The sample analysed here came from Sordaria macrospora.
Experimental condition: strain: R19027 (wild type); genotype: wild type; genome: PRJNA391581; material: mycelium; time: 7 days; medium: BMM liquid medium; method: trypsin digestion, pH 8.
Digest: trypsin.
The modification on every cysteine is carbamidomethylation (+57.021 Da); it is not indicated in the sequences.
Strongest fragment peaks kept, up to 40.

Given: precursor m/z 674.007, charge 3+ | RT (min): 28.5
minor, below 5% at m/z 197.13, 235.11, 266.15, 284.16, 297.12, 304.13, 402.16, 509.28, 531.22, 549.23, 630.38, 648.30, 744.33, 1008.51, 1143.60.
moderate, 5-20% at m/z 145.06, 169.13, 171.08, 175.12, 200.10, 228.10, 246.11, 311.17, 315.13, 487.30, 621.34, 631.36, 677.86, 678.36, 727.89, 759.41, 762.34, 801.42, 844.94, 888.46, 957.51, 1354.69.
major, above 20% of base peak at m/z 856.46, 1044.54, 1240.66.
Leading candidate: SGTSSFVNPVSTPQGSPSKR
Estimated confidence: 99%
Not ruled out: none
Monoisotopic mass: 2019.0021 Da
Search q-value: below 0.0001
Precursor neutral mass: 2018.999 Da
Residues whose order the peaks leave open: S1-G2, S4-V7, G15-S16, P17-K19
Marked peaks:
- 145.06: b2
- 169.13: internal-PV-CO
- 175.12: y1
- 197.13: internal-PV
- 228.10: b3-H2O
- 235.11: internal-SF
- 246.11: b3
- 266.15: internal-PVS-H2O
- 284.16: internal-PVS
- 311.17: internal-VNP
- 315.13: b4-H2O
- 402.16: b5-H2O
- 487.30: y4
- 549.23: b6-H2O
- 631.36: y6
- 648.30: b7-H2O
- 677.86: y13++
- 759.41: y7
- 762.34: b8-H2O
- 856.46: y8
- 957.51: y9
- 1044.54: y10
- 1143.60: y11
- 1240.66: y12
- 1354.69: y13